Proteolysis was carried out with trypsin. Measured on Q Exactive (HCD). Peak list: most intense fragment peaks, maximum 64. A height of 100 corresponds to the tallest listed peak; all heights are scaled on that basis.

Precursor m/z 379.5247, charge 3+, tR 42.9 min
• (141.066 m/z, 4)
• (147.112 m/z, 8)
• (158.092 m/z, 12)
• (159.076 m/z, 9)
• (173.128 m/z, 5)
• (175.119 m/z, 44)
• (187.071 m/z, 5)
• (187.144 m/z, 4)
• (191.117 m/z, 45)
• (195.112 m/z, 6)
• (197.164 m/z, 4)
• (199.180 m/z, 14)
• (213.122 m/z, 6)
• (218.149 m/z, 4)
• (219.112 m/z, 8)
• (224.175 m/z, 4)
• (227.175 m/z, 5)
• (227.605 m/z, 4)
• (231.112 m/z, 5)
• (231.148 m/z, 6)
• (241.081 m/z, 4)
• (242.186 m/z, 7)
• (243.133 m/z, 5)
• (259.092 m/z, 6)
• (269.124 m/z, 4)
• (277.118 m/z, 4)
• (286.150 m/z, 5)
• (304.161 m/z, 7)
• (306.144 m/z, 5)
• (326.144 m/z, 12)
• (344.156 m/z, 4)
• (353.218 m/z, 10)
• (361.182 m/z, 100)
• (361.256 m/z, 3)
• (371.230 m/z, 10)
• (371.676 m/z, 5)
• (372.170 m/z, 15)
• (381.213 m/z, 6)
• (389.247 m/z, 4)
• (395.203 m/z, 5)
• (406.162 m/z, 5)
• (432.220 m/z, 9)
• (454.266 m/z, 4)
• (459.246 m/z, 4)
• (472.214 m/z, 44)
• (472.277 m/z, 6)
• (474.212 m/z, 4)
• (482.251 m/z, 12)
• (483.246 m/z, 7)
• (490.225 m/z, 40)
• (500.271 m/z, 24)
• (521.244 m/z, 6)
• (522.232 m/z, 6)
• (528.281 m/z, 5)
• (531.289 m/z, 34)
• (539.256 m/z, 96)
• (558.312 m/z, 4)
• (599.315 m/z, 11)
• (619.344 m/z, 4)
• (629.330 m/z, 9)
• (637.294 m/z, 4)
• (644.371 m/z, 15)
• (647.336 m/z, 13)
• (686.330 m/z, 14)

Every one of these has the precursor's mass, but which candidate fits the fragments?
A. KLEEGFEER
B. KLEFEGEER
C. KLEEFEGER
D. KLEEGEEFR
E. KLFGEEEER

C: KLEEFEGER. Count the b and y ions that match: 6 for A, 6 for B, 9 for C, 6 for D and 3 for E.

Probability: 0.99
Fragment matches: y1-NH3 = 158.09 | internal EG-CO = 159.08 | y1 = 175.12 | internal EG = 187.07 | b2-H2O = 224.18 | internal EE-H2O = 241.08 | b2 = 242.19 | internal LE = 243.13 | internal EE = 259.09 | internal EF = 277.12 | y2-H2O = 286.15 | y2 = 304.16 | y3-NH3 = 344.16 | b3-H2O = 353.22 | y3 = 361.18 | b3 = 371.23 | internal EEF = 406.16 | y4-H2O = 472.21 | a4 = 472.28 | b4-NH3 = 483.25 | y4 = 490.23 | b4 = 500.27 | a5 = 619.34 | b5-H2O = 629.33 | y5 = 637.29 | b5 = 647.34